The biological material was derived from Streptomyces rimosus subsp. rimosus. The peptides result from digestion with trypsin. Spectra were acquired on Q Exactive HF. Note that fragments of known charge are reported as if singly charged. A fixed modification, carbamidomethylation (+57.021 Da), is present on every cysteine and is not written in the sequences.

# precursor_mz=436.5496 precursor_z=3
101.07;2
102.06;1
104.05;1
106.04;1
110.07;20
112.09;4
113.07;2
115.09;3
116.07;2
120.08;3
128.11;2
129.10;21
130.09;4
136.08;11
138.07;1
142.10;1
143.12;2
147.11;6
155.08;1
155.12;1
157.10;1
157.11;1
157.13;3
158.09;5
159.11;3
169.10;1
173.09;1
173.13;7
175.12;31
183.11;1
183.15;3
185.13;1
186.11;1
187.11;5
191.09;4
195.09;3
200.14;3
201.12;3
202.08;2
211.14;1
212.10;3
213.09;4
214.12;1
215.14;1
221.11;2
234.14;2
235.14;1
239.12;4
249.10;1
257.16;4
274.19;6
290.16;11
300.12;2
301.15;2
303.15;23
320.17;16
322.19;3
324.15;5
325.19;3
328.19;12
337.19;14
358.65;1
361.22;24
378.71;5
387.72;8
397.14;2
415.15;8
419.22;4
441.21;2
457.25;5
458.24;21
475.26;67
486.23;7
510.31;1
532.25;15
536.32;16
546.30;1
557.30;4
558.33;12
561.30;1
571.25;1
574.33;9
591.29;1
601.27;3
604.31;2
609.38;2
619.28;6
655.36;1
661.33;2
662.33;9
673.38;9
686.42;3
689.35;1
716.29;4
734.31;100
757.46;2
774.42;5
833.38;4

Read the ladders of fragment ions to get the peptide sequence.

From precursor m/z 436.5496 and charge 3+, the neutral mass comes to 1306.627 Da.

y ions, from the C-terminus, starting at water plus a proton (19.018):
y1 175.12: +156.10 = R
y2 274.19: +99.07 = V
y3 361.22: +87.03 = S
y4 475.26: +114.04 = N
y5 574.33: +99.07 = V
y6 689.35: +115.02 = D
Going from the last y ion to the whole peptide (MH+): 618.28 = a gap, not read here

The b ions, taken from the N-terminus, build up from a proton (1.007):
b2 320.17: +319.16 = maybe R + Y; order not shown
b4 532.25: +212.08 = maybe D + P; order not shown
b5 619.28: +87.03 = S
b6 734.31: +115.03 = D
b7 833.38: +99.07 = V

The steps fix (319.16 Da)(212.08 Da)SDVNSVR, where a mass stands for residues that they leave open.

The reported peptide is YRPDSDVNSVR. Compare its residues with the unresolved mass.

The gap of 319.16 is YR, calculated 319.164.
The gap of 212.08 is PD, calculated 212.080.
Whole peptide: calculated 1306.627 Da, measured 1306.627.

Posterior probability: 99%
Annotated peaks: 734.31 [b6]; 475.26 [y4]; 175.12 [y1]; 361.22 [y3]; 303.15 [b2-NH3]; 458.24 [y4-NH3]; 320.17 [b2]; 532.25 [b4]; 136.08 [imm. Y]; 574.33 [y5]; 415.15 [internal PDSD]; 486.23 [y9-NH3++]; 619.28 [b5]; 274.19 [y2]; 158.09 [y1-NH3]; 187.11 [internal SV]; 457.25 [y4-H2O]; 716.29 [b6-H2O]; 257.16 [y2-NH3]; 213.09 [internal PD]; 112.09 [imm. R-NH3]; 557.30 [y5-NH3]; 833.38 [b7]; 601.27 [b5-H2O]; 159.11 [internal SV-CO]; 202.08 [internal NS]; 300.12 [internal PDS]; 358.65 [b6-H2O++]; 169.10 [internal SV-H2O]; 689.35 [y6]; 591.29 [a5]; 157.11 [y1-H2O]; 214.12 [internal VN]